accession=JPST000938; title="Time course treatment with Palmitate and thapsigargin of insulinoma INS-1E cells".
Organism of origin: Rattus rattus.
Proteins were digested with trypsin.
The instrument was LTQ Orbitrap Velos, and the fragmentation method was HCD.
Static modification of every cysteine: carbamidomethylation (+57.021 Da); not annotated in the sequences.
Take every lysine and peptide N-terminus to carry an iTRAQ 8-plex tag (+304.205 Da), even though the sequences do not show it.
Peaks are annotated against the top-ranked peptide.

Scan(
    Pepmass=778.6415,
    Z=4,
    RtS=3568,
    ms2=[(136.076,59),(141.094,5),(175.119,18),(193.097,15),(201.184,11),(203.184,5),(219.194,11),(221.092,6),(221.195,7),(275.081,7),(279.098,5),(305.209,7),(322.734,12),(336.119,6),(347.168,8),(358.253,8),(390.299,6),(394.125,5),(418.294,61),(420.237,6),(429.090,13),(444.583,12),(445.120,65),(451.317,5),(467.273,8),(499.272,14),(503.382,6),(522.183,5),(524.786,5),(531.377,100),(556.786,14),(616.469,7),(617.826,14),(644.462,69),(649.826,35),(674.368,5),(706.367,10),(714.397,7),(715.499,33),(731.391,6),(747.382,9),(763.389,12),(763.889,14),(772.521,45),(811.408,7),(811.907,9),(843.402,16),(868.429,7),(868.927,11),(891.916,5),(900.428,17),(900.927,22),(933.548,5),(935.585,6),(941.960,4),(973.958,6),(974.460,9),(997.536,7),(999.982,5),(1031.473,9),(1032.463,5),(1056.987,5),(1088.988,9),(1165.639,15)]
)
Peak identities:
ion	m/z
y1	175.12
y3	347.17
y6	997.54
y6 2+	499.27
y7 2+	556.79
y8 2+	649.83
y9 2+	706.37
y10 2+	763.39
y11 2+	843.40
y12 2+	900.43
y13 2+	973.96
y14 2+	1031.47
y15 2+	1088.99
b1	418.29
b2	531.38
b3	644.46
b4	715.50
b5	772.52
b6	935.59
b8	1165.64
y6-CH4SO	933.55
y6-CH4SO 2+	467.27
y7-CH4SO 2+	524.79
y8-CH4SO 2+	617.83
y9-CH4SO 2+	674.37
y10-CH4SO 2+	731.39
y11-CH4SO 2+	811.41
y12-CH4SO 2+	868.43
y12-NH3 2+	891.92
y13-CH4SO 2+	941.96
y15-CH4SO 2+	1056.99
a1	390.30
a2	503.38
a3	616.47
int. GY-CO	193.10
int. GY	221.09
int. NC	275.08
int. YD	279.10
int. GYD	336.12
int. YDD	394.13
imm Y	136.08
intact tag	305.21
y10 2+ isotope	763.89
y11-CH4SO 2+ isotope	811.91
y12-CH4SO 2+ isotope	868.93
y12 2+ isotope	900.93
y13 2+ isotope	974.46
Rank 1: LLLAGYDDFNCNIWDAM(ox)KGDR
Conf.: almost certain
Modifications: oxidation on M17
Calculated monoisotopic mass: 3110.5415 Da
Precursor error: -1.5 ppm
Intensity explained: 80%
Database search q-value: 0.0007
Stretches of unproven order: A16-K18, G19-D20